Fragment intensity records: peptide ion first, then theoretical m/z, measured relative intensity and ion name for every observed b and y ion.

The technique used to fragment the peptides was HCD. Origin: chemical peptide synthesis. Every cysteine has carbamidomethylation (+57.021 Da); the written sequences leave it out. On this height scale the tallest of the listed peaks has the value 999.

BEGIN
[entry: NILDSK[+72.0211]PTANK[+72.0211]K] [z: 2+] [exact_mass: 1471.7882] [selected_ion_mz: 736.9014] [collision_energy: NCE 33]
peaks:
147.113 400 "y_1" | 228.134 597 "b_2" | 341.218 137 "b_3" | 347.229 79 "y_2" | 456.245 52 "b_4" |
461.272 122 "y_3" | 509.282 62 "y_8++" | 532.309 121 "y_4" | 730.409 999 "y_6" | 930.525 110 "y_7" |
1017.557 213 "y_8" | 1132.584 314 "y_9" | 1245.668 307 "y_10"
END

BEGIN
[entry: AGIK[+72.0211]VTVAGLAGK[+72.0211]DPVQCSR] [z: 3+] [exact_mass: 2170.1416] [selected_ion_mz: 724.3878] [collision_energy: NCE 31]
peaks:
129.066 178 "b_2" | 175.119 468 "y_1" | 242.150 309 "b_3" | 262.151 371 "y_2" | 371.229 355 "b_7++" |
373.684 28 "y_6++" | 406.747 397 "b_8++" | 435.258 266 "b_9++" | 442.266 864 "b_4" | 491.800 97 "b_10++" |
527.319 67 "b_11++" | 541.334 542 "b_5" | 559.767 230 "y_9++" | 642.382 406 "b_6" | 651.827 263 "y_11++" |
680.338 44 "y_12++" | 715.856 107 "y_13++" | 741.451 502 "b_7" | 811.462 51 "b_16++" | 812.488 275 "b_8" |
815.914 15 "y_15++" | 869.509 999 "b_9" | 982.593 405 "b_10" | 1053.630 97 "b_11" | 1110.652 49 "b_12" |
1118.526 309 "y_9" | 1359.669 21 "y_12" | 1425.795 260 "b_14"
END

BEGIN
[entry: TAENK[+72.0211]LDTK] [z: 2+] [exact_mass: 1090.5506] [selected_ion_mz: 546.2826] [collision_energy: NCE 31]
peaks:
147.113 477 "y_1" | 173.092 999 "b_2" | 248.160 548 "y_2" | 302.135 97 "b_3" | 338.697 44 "y_5++" |
363.187 304 "y_3" | 365.193 4 "b_6++" | 395.719 12 "y_6++" | 416.178 73 "b_4" | 460.240 38 "y_7++" |
476.271 253 "y_4" | 495.759 32 "y_8++" | 616.294 49 "b_5" | 676.388 174 "y_5" | 790.430 409 "y_6" |
844.405 25 "b_7" | 919.473 697 "y_7" | 945.452 9 "b_8" | 990.510 120 "y_8"
END

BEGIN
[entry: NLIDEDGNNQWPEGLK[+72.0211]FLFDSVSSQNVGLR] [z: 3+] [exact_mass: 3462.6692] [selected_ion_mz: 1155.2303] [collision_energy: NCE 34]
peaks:
175.119 808 "y_1" | 228.134 629 "b_2" | 288.203 151 "y_2" | 341.218 266 "b_3" | 345.224 451 "y_3" |
456.245 128 "b_4" | 558.336 155 "y_5" | 686.394 129 "y_6" | 773.426 387 "y_7" | 860.458 999 "y_8" |
959.527 270 "y_9" | 1046.559 630 "y_10" | 1161.586 600 "y_11" | 1308.654 743 "y_12" | 1421.738 510 "y_13" |
1568.807 375 "y_14"
END

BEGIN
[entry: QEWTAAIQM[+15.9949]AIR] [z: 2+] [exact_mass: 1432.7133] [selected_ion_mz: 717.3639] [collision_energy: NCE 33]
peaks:
175.119 921 "y_1" | 258.108 815 "b_2" | 288.203 122 "y_2" | 359.240 167 "y_3" | 374.213 40 "y_6++" |
444.188 622 "b_3" | 506.276 194 "y_4" | 545.235 92 "b_4" | 634.334 617 "y_5" | 687.310 42 "b_6" |
747.418 687 "y_6" | 818.455 997 "y_7" | 889.492 999 "y_8" | 990.540 908 "y_9" | 1176.619 640 "y_10"
END